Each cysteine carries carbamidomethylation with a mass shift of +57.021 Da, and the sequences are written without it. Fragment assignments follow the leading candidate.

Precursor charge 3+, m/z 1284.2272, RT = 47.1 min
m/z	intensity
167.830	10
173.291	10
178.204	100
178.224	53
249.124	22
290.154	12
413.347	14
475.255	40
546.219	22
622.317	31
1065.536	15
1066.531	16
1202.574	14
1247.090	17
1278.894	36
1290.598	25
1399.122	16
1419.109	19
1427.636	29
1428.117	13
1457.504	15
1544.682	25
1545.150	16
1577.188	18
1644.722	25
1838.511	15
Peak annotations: a2 = 249.12, y5 = 475.26, b5-H2O = 546.22, y6 = 622.32, y11 = 1065.54, y11 iso1 = 1066.53, y12 = 1202.57, y24^2 = 1247.09, y25^2 = 1290.60
Call: EFASEAESM(ox)GSESGTFTNTKETSSHHSGVAEFPSSGK (60%)
Neutral mass: 3849.660 Da

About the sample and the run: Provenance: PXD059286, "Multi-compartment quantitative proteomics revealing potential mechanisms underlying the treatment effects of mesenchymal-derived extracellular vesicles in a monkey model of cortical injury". Sample from Macaca mulatta. Proteins were subjected to digestion with trypsin. Fragmentation by HCD; spectra measured on Orbitrap Fusion Lumos.